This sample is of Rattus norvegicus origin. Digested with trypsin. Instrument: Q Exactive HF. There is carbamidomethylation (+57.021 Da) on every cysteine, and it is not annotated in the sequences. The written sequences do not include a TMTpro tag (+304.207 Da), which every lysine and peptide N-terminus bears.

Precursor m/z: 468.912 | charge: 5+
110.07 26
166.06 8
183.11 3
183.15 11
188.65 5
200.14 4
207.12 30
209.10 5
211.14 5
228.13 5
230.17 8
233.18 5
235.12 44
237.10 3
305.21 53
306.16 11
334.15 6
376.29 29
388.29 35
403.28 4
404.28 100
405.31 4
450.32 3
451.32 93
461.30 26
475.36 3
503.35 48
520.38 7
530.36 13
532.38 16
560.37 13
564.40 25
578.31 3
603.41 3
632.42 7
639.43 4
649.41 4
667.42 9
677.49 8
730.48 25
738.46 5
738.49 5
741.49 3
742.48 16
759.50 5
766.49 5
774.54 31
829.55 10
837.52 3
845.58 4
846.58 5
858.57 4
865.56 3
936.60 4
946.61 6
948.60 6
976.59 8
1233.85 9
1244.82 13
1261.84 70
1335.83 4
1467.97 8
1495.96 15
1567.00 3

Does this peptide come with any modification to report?
Negative.

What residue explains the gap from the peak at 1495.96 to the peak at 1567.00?
Delta = 71.04; match: alanine (A) (residue mass 71.04).

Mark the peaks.
m/z 110.07: H immonium
m/z 183.15: internal-PL-CO
m/z 200.14: internal-VQ-CO
m/z 207.12: internal-PH-CO
m/z 209.10: internal-HA
m/z 211.14: internal-PL
m/z 228.13: internal-VQ
m/z 235.12: internal-PH
m/z 305.21: whole tag
m/z 306.16: internal-PHA
m/z 376.29: a1
m/z 404.28: b1
m/z 451.32: y1
m/z 475.36: a2
m/z 503.35: b2
m/z 530.36: internal-KP
m/z 532.38: internal-VK
m/z 564.40: y2
m/z 603.41: a3
m/z 667.42: internal-KPH
m/z 677.49: y3
m/z 730.48: b4
m/z 738.46: internal-KPHA
m/z 759.50: internal-QVVK
m/z 766.49: internal-VKPH
m/z 774.54: y4
m/z 829.55: b5
m/z 845.58: y5
m/z 1233.85: a6
m/z 1244.82: b6-NH3
m/z 1261.84: b6
m/z 1467.97: a8
m/z 1495.96: b8
m/z 1567.00: b9

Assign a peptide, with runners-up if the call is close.
VVQVVKPHAPLIK
Match confidence: secure

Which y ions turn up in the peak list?
y1, y2, y3, y4 and y5.